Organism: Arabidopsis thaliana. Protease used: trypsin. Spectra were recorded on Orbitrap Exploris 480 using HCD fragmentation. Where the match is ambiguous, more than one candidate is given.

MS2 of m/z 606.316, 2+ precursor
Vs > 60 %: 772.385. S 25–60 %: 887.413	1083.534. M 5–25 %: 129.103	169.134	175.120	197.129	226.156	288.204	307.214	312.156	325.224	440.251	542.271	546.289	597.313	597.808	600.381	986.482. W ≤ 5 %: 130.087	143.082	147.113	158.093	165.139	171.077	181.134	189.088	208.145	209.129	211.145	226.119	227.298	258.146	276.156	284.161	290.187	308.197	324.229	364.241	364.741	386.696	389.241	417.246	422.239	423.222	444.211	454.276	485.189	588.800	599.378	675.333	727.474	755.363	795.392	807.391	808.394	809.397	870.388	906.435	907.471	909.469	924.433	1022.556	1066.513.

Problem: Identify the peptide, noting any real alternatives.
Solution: KPVDPEEELR - confident, 99%

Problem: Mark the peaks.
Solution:
| m/z | ion |
|---|---|
| 772.385 | y6+ |
| 1083.534 | y9+ |
| 887.413 | y7+ |
| 986.482 | y8+ |
| 542.271 | y9++ |
| 169.134 | int(PV-CO) |
| 597.808 | precursor-NH3++ |
| 440.251 | b4+ |
| 312.156 | int(PVD) |
| 288.204 | y2+ |
| 597.313 | precursor-H2O++ |
| 307.214 | b3-H2O+ |
| 197.129 | int(PV) |
| 226.156 | b2+ |
| 325.224 | b3+ |
| 175.120 | y1+ |
| 546.289 | y4+ |
| 924.433 | b8+ |
| 423.222 | b4-NH3+ |
| 422.239 | b4-H2O+ |
| 209.129 | b2-NH3+ |
| 386.696 | y6++ |
| 417.246 | y3+ |
| 755.363 | y6-NH3+ |
| 675.333 | y5+ |
| 308.197 | b3-NH3+ |
| 208.145 | b2-H2O+ |
| 158.093 | y1-NH3+ |
| 870.388 | y7-NH3+ |
| 795.392 | b7+ |
| 1066.513 | y9-NH3+ |
| 485.189 | int(PEEE) |
| 444.211 | y7++ |

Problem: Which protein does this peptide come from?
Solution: Dynamin-2B (DRP2B, Q9LQ55), residues 729 to 738; it is shared, with other genes numbering 3.

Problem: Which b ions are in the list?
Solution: b2, b3, b4, b7 and b8.